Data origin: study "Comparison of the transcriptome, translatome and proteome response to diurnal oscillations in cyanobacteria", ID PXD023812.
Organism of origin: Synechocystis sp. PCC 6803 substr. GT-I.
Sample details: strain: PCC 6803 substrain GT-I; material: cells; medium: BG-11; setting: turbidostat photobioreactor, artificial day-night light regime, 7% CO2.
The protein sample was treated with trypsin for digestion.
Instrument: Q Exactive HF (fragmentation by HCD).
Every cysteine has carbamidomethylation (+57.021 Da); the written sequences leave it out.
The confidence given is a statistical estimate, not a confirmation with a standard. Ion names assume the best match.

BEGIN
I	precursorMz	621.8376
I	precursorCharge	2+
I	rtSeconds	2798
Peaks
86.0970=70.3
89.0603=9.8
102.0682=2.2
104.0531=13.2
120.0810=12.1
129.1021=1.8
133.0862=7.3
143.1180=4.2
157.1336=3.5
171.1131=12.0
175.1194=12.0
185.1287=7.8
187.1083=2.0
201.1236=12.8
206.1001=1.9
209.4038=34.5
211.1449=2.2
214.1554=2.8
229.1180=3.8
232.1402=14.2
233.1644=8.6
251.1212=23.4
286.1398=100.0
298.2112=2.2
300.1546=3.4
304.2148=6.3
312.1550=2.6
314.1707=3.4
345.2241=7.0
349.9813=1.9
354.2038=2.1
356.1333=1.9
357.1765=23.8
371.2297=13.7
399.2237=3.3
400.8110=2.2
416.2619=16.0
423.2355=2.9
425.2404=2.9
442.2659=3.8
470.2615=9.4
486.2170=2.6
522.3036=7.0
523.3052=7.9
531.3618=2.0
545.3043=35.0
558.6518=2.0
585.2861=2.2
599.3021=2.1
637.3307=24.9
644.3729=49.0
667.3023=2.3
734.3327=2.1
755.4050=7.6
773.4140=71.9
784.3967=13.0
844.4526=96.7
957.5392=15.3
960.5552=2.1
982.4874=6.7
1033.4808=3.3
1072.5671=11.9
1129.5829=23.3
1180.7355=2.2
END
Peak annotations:
| m/z | ion |
|---|---|
| 175.12 | y1 |
| 232.14 | y2 |
| 345.22 | y3 |
| 416.26 | y4 |
| 545.30 | y5 |
| 644.37 | y6 |
| 773.41 | y7 |
| 844.45 | y8 |
| 957.54 | y9 |
| 1072.57 | y10 |
| 1129.58 | y11 |
| 171.11 | b2 |
| 286.14 | b3 |
| 399.22 | b4 |
| 470.26 | b5 |
| 599.30 | b6 |
| 755.41 | y7-H2O |
| 143.12 | a2 |
| 371.23 | a4 |
| 442.27 | a5 |
| 157.13 | int(LA-CO) |
| 185.13 | int(LA) |
| 201.12 | int(DL-CO) |
| 229.12 | int(DL) |
| 300.15 | int(DLA) |
| 314.17 | int(LAE) |
| 357.18 | int(GDLA) |
| 86.10 | Imm-L/I |
Peptide matches: {"LGDLAEVEALGR": "99%"}
PTMs: none | Monoisotopic mass: 1241.6616 Da | Precursor error: -0.7 ppm | Bonds covered: 11 of 11 | Protein: Slr1196 protein (slr1196, P73344) | Species: Synechocystis sp. | Neutral mass: 1241.661 Da | Order not shown by the fragments: none